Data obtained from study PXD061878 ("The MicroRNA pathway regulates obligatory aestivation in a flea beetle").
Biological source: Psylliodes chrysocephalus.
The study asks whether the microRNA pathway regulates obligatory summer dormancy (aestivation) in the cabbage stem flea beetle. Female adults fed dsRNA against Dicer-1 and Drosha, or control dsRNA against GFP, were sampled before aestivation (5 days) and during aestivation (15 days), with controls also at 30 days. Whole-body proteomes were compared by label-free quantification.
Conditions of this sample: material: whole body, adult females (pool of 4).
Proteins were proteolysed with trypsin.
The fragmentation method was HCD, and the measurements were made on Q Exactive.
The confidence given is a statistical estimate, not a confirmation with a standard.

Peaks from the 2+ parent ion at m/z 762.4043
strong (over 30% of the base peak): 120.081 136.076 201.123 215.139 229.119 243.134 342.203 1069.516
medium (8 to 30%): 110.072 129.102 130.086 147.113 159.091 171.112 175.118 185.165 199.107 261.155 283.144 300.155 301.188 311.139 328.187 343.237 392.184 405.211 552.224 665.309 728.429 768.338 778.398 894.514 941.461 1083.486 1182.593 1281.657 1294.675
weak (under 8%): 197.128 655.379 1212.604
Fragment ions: b(2) 243.134, immonium Y 136.076, y(9) 1069.516, b(3) 342.203, EV-CO internal 201.123, EV internal 229.119, a(2) 215.139, y(1)-H2O 129.102, y(1) 147.113, y(4) 552.224, y(10) 1182.593, LG internal 171.112, y(5) 665.309, y(7) 941.461, y(11) 1281.657, y(6) 778.398, y(1)-NH3 130.086, LGAY internal 405.211, y(2) 261.155
Sequences that fit: {"IEVLGAYLLC[Carbamidomethyl]MNK": "99%"}
Modified residues: carbamidomethylation on C10; Molecular formula: C68H114N16O19S2; Monoisotopic mass: 1522.7888 Da; Precursor mass error: +3.5 ppm; Protein's organism: Psylliodes chrysocephalus; Residues the ladder does not order: I1-E2, G5-A6, C10-M11